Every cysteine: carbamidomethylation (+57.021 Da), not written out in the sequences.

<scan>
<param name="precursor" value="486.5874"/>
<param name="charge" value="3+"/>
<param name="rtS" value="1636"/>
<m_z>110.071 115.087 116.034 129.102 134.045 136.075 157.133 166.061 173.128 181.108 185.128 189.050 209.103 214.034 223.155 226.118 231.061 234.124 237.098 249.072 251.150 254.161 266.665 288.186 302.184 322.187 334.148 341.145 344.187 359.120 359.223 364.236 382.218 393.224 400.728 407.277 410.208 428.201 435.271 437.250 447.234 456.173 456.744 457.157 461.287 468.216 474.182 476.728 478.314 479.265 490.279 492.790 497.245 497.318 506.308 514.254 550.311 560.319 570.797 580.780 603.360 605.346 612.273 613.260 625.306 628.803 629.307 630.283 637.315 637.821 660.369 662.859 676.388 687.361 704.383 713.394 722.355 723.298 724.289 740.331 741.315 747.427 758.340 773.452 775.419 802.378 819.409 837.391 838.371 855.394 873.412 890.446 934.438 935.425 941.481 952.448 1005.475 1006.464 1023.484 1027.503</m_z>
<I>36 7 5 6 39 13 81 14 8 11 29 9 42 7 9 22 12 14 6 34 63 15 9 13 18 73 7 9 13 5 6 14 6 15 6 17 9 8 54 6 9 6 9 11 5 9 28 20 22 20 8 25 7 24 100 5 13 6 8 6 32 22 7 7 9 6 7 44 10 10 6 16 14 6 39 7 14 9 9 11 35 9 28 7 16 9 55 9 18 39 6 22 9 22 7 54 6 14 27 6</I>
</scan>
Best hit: ALIHAPPQRPQDD
Reliability: 99%
Competing matches: none close
Precursor mass error: -1.3 ppm
Matched intensity: 74%
Cleavages seen: 10 of 12
Protein: SAGA-associated factor 29 (SGF29, Q96ES7)
Species: Homo sapiens
Stretches of unproven order: A1-L2, P10-Q11
Fragment ions:
- y(1), 134.045
- y(2), 249.072
- y(4), 474.182
- y(5), 630.283
- y(6), 758.340
- y(7), 855.394
- y(7)^2, 428.201
- y(8), 952.448
- y(8)^2, 476.728
- y(9), 1023.484
- y(10)^2, 580.780
- y(11)^2, 637.315
- b(2), 185.128
- b(4), 435.271
- b(5), 506.308
- b(6), 603.360
- b(6)^2, 302.184
- b(9)^2, 492.790
- b(11)^2, 605.346
- b(12)^2, 662.859
- y(1)-18, 116.034
- y(2)-18, 231.061
- y(3)-18, 359.120
- y(4)-18, 456.173
- y(4)-17, 457.157
- y(5)-18, 612.273
- y(5)-17, 613.260
- y(6)-18, 740.331
- y(6)-17, 741.315
- y(7)-18, 837.391
- y(7)-17, 838.371
- y(8)-18, 934.438
- y(8)-17, 935.425
- y(8)-17^2, 468.216
- y(9)-18, 1005.475
- y(9)-17, 1006.464
- y(11)-17^2, 628.803
- a(2), 157.133
- a(4), 407.277
- a(5), 478.314
- internal HA-28, 181.108
- internal HA, 209.103
- internal IH-28, 223.155
- internal PQ, 226.118
- internal IH, 251.150
- internal RP, 254.161
- internal IHA, 322.187
- internal PQD, 341.145
- internal LIH, 364.236
- internal PQR, 382.218
- internal RPQD, 497.245
- internal PPQRPQ, 704.383
- internal PQRPQD, 722.355
- imm H, 110.071
- y(11)-17^2+i, 629.307
- y(11)^2+i, 637.821

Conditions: The specimen is from Homo sapiens. The technique used to fragment the peptides was HCD.